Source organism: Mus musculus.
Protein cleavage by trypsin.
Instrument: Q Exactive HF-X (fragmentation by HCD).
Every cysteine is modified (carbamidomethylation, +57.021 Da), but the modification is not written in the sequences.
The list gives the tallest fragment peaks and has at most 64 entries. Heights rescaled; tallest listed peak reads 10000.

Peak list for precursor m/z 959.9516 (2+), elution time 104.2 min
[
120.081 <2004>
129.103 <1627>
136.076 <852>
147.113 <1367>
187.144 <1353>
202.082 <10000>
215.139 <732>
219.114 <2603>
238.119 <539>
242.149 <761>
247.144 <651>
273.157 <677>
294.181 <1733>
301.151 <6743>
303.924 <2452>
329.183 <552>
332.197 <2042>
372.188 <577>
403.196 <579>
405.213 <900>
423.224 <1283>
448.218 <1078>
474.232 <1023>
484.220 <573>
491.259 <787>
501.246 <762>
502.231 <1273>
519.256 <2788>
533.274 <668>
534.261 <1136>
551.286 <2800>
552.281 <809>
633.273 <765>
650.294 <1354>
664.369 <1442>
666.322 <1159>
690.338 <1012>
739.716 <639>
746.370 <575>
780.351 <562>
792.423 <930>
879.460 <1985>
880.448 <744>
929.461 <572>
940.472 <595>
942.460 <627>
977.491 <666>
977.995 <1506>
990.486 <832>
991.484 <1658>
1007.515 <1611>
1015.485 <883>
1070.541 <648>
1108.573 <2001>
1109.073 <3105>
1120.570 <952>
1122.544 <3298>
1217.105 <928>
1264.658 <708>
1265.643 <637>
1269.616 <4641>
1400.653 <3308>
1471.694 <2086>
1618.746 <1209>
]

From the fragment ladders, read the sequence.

The precursor appears at m/z 959.9516 with charge 2+; its neutral mass is 1917.889 Da.

y series, reading in from the C-terminus, initial value water plus a proton (19.018):
y1 147.113: +128.095 = K
y2 294.181: +147.068 = F
y3 423.224: +129.043 = E
y4 551.286: +128.062 = Q
y5 664.369: +113.083 = L/I
y6 792.423: +128.054 = Q
y7 879.460: +87.037 = S
y8 1007.515: +128.055 = Q
y9 1122.544: +115.029 = D
y10 1269.616: +147.072 = F
y11 1400.653: +131.037 = M
y12 1471.694: +71.041 = A
y13 1618.746: +147.052 = F
What remains between the final y ion and the whole peptide (MH+)? 300.15 = a gap, left open

b-ion series, N-terminus onward, starting at 1.007 (a proton):
b2 202.082: +201.075 = a gap that may be N + S (this step gives no order)
b3 301.151: +99.069 = V
b4 448.218: +147.067 = F
b5 519.256: +71.038 = A
b6 650.294: +131.038 = M

Sequence with mass gaps: <201.075>VFAMFDQSQLQEFK. Any L could be I.

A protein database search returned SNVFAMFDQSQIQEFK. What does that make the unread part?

The gap of 201.075 is SN, calculated 201.075.
The whole peptide comes to 1917.893 Da, against 1917.889 measured.

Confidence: 99%
Fragment ions: 120.081: immonium F | 129.103: y1-H2O | 147.113: y1 | 202.082: b2 | 219.114: internal FA | 242.149: internal QI | 247.144: internal VF | 273.157: a3 | 294.181: y2 | 301.151: b3 | 329.183: internal SQI | 405.213: y3-H2O | 423.224: y3 | 448.218: b4 | 491.259: a5 | 501.246: b5-H2O | 502.231: b5-NH3 | 519.256: b5 | 533.274: y4-H2O | 534.261: y4-NH3 | 551.286: y4 | 633.273: b6-NH3 | 650.294: b6 | 664.369: y5 | 780.351: b7-NH3 | 792.423: y6 | 879.460: y7 | 990.486: y8-NH3 | 1007.515: y8 | 1122.544: y9 | 1269.616: y10 | 1400.653: y11 | 1471.694: y12 | 1618.746: y13